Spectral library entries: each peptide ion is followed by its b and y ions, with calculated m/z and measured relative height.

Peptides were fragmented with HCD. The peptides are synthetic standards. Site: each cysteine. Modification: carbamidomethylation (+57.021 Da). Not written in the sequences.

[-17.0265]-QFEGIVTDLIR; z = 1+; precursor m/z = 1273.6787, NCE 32
175.119	37	y1
259.108	2	b2
288.203	5	y2
388.150	2	b3
401.287	100	y3
445.172	16	b4
516.314	6	y4
558.256	30	b5
617.362	3	y5
657.324	19	b6
716.430	2	y6
758.372	4	b7
829.514	1	y7
873.399	3	b8
886.536	24	y8
986.483	2	b9
1015.578	2	y9

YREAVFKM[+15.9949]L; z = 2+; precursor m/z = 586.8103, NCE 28
279.137	38	y2
320.172	2	b2
407.232	10	y3
447.745	3	b7^2
520.251	3	b4
521.263	22	b8^2
554.301	8	y4
619.320	24	b5
766.388	33	b6
894.483	100	b7

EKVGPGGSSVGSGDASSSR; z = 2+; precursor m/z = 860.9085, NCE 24
507.252	50	y5
682.805	50	y16^2
732.340	100	y17^2
1364.604	100	y16

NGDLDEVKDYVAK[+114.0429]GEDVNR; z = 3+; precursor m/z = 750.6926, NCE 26
172.072	17	b2
175.119	8	y1
287.099	27	b3
289.162	4	y2
388.230	10	y3
400.183	7	b4
466.233	27	y7^2
501.752	39	y8^2
503.257	10	y4
551.286	5	y9^2
632.300	12	y5
632.818	8	y10^2
660.309	9	b12^2
689.321	100	y6
690.331	23	y11^2
743.321	7	b7
754.379	22	y12^2
781.378	19	b13^2
803.913	14	y13^2
868.434	18	y14^2
925.948	50	y15^2
931.459	24	y7
982.490	30	y16^2
986.443	12	b9
1002.496	37	y8
1040.003	15	y17^2
1068.514	10	y18^2
1101.565	11	y9
1149.506	12	b10
1248.574	14	b11
1319.611	17	b12

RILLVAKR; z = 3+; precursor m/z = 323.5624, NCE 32
175.119	100	y1
270.192	26	b2
303.214	24	y2
374.251	56	y3
383.277	54	b3
473.319	40	y4
496.361	40	b4
586.404	4	y5
595.429	3	b5

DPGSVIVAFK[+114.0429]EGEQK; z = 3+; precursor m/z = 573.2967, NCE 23
147.113	20	y1
213.087	20	b2
270.108	7	b3
275.171	9	y2
357.140	11	b4
416.712	11	y6^2
456.209	11	b5
461.235	18	y4
490.246	30	y7^2
525.764	23	y8^2
564.806	15	b10^2
569.293	27	b6
575.299	19	y9^2
590.278	37	y5
629.327	6	b11^2
631.841	43	y10^2
668.361	24	b7
681.375	34	y11^2
724.891	22	y12^2
739.398	36	b8
753.402	100	y13^2
801.928	10	y14^2
832.416	15	y6
886.467	9	b9
979.484	16	y7
1050.521	16	y8
1149.590	6	y9

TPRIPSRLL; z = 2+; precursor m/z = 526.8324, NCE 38
132.102	18	y1
199.108	46	b2
245.186	9	y2
355.209	12	b3
404.743	25	b7^2
427.782	11	y7^2
461.285	5	b8^2
468.293	21	b4
476.309	29	y8^2
488.319	4	y4
585.372	100	y5
652.378	4	b6
698.456	45	y6

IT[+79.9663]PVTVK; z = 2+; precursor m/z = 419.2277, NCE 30
147.113	25	y1
246.181	12	y2
272.179	11	y5^2
295.105	19	b2
347.229	38	y3
446.297	16	y4
543.350	100	y5
724.364	3	y6

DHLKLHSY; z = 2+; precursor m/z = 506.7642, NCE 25
182.081	31	y1
253.093	100	b2
269.113	53	y2
366.177	30	b3
372.711	38	b6^2
406.172	18	y3
416.227	87	b7^2
449.251	86	y7^2
494.272	7	b4
519.256	14	y4
607.356	10	b5
647.351	43	y5
744.415	36	b6
760.435	80	y6
831.447	6	b7

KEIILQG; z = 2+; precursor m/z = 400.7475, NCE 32
204.098	11	y2
258.145	29	b2
317.182	2	y3
371.229	55	b3
484.313	100	b4
597.397	30	b5

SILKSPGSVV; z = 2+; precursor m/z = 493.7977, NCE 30
118.086	71	y1
201.123	69	b2
217.155	26	y2
314.207	6	b3
385.724	9	b8^2
442.302	4	b4
458.261	48	y5
529.334	13	b5
545.293	20	y6
673.388	35	y7
683.409	9	b7
770.441	87	b8
786.472	100	y8
869.509	37	b9

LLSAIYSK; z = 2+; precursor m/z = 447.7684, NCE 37
147.113	32	y1
227.175	20	b2
234.145	85	y2
314.207	2	b3
385.245	5	b4
397.208	100	y3
510.292	19	y4
581.329	11	y5
668.361	55	y6
781.445	10	y7